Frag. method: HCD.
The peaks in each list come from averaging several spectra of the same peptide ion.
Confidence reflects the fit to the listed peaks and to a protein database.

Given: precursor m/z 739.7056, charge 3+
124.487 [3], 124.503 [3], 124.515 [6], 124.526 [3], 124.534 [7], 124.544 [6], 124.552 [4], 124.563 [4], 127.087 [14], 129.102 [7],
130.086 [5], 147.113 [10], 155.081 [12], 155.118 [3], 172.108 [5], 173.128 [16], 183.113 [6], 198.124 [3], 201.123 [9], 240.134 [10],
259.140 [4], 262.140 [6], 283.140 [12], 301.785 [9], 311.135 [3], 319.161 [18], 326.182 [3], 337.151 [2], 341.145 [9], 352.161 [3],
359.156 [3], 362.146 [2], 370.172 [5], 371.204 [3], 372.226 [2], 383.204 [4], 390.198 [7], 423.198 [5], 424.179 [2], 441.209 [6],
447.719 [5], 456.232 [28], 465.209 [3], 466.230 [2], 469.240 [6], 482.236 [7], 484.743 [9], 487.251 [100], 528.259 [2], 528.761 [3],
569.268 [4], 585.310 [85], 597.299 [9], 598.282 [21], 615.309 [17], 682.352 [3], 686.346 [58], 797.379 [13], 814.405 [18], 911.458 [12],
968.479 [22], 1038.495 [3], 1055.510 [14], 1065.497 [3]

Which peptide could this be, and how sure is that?
EQRVAAS(+79.97)KVLSGPQAQPAGDK, probability 0.95

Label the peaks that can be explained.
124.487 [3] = none, 124.503 [3] = none, 124.515 [6] = none, 124.526 [3] = none, 124.534 [7] = none, 124.544 [6] = none, 124.552 [4] = none, 124.563 [4] = none, 127.087 [14] = int GP-CO, 129.102 [7] = y1-H2O,
130.086 [5] = y1-NH3, 147.113 [10] = y1, 155.081 [12] = int GP, 155.118 [3] = none, 172.108 [5] = none, 173.128 [16] = int LS-CO, 183.113 [6] = int LS-H2O, 198.124 [3] = none, 201.123 [9] = int LS, 240.134 [10] = none,
259.140 [4] = none, 262.140 [6] = y2, 283.140 [12] = int GPQ, 301.785 [9] = none, 311.135 [3] = none, 319.161 [18] = y3, 326.182 [3] = none, 337.151 [2] = none, 341.145 [9] = int PAGD, 352.161 [3] = none,
359.156 [3] = none, 362.146 [2] = none, 370.172 [5] = int SGPQ, 371.204 [3] = none, 372.226 [2] = none, 383.204 [4] = none, 390.198 [7] = y4, 423.198 [5] = none, 424.179 [2] = none, 441.209 [6] = none,
447.719 [5] = y9-NH3++, 456.232 [28] = y9++, 465.209 [3] = none, 466.230 [2] = none, 469.240 [6] = y5-H2O, 482.236 [7] = none, 484.743 [9] = y10++, 487.251 [100] = y5, 528.259 [2] = y11++, 528.761 [3] = y11++ M+1,
569.268 [4] = none, 585.310 [85] = none, 597.299 [9] = y6-H2O, 598.282 [21] = y6-NH3, 615.309 [17] = y6, 682.352 [3] = none, 686.346 [58] = y7, 797.379 [13] = y8-NH3, 814.405 [18] = y8, 911.458 [12] = y9,
968.479 [22] = y10, 1038.495 [3] = none, 1055.510 [14] = y11, 1065.497 [3] = none

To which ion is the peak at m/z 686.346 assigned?
The ion y7 accounts for m/z 686.346: the last 7 residues (AQPAGDK), charge 1+.

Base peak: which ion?
m/z 487.251 is y5: the last 5 residues (PAGDK), charge 1+.